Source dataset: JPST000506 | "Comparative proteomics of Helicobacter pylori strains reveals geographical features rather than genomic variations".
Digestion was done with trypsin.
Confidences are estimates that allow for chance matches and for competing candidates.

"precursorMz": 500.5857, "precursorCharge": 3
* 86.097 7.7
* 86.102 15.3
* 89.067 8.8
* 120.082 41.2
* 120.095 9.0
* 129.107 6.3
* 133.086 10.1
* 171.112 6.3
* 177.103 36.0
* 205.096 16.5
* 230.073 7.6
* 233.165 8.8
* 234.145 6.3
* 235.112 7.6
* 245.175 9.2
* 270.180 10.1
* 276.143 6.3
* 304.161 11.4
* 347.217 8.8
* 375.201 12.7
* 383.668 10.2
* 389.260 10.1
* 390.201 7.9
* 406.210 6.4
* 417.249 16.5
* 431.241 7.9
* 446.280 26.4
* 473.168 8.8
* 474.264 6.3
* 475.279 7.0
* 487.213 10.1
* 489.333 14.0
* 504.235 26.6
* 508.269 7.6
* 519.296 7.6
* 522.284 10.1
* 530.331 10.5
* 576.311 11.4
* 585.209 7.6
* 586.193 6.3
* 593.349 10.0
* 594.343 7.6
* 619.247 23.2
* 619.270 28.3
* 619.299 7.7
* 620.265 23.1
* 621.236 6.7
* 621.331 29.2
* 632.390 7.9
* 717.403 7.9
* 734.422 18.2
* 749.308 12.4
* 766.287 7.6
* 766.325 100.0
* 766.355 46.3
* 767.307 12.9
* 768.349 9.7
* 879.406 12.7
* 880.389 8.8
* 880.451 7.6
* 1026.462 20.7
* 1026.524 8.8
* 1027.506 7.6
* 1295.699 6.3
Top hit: GFLGVFLFDNNEK
Probability: 99%
Theoretical neutral mass: 1498.7456 Da
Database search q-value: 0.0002
Observed mass: 1498.735 Da
Fragment annotation: imm(L/I) at 86.097, imm(F) at 120.082, internal-LG at 171.112, a(2) at 177.103, b(2) at 205.096, internal-DN at 230.073, internal-LGV at 270.180, internal-GVF at 304.161, b(4) at 375.201, y(6) 2+ at 383.668, y(3) at 390.201, b(5) at 474.264, y(4)-NH3 at 487.213, y(4) at 504.235, y(5) at 619.270, b(6) at 621.331, b(7) at 734.422, y(6)-NH3 at 749.308, y(6) at 766.325, y(7) at 879.406, y(8) at 1026.462